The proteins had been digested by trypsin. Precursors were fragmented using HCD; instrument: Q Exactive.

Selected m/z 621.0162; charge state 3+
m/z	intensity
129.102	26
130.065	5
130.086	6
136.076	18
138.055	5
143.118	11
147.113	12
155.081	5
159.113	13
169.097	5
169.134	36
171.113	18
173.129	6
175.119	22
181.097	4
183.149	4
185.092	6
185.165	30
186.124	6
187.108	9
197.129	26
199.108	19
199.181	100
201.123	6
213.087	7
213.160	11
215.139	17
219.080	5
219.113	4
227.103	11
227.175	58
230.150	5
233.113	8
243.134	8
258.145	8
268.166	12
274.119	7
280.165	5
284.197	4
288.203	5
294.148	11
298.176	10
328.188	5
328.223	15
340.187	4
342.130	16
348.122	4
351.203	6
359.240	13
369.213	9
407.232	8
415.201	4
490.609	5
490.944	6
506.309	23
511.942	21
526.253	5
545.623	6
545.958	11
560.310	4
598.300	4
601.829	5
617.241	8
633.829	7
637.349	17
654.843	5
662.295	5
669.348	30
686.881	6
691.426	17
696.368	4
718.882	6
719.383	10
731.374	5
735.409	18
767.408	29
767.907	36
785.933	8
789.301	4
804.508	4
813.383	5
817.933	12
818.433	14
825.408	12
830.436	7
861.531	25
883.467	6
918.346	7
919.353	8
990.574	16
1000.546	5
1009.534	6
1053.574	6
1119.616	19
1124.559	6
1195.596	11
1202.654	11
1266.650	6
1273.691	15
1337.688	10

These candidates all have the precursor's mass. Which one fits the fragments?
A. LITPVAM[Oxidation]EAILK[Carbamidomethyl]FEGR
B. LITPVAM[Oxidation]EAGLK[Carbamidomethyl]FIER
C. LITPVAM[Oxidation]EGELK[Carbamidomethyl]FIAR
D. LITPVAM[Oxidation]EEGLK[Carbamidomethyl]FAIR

LITPVAM[Oxidation]EEGLK[Carbamidomethyl]FAIR, option D.

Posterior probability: 90%
Fragment assignments: y1 = 175.119 | y2 = 288.203 | y3 = 359.240 | y4 = 506.309 | y5 = 691.426 | y6 = 804.508 | y7 = 861.531 | y8 = 990.574 | y9 = 1119.616 | y9^2 = 560.310 | y10 = 1266.650 | y10^2 = 633.829 | y11 = 1337.688 | y11^2 = 669.348 | y12^2 = 718.882 | y13^2 = 767.408 | y13^3 = 511.942 | y14^2 = 817.933 | y14^3 = 545.623 | b2 = 227.175 | b3 = 328.223 | y10-CH4SO = 1202.654 | y10-CH4SO^2 = 601.829 | y11-CH4SO = 1273.691 | y11-CH4SO^2 = 637.349 | y12-CH4SO^2 = 686.881 | y13-CH4SO^2 = 735.409 | y14-CH4SO^2 = 785.933 | a2 = 199.181 | int PVA = 268.166 | int TPV-H2O = 280.165 | int TPV = 298.176 | int AM[Oxidation]E = 348.122 | int TPVA = 369.213 | int PVAM[Oxidation] = 415.201 | y14^3 13C = 545.958 | y12^2 13C = 719.383 | y13^2 13C = 767.907 | y14^2 13C = 818.433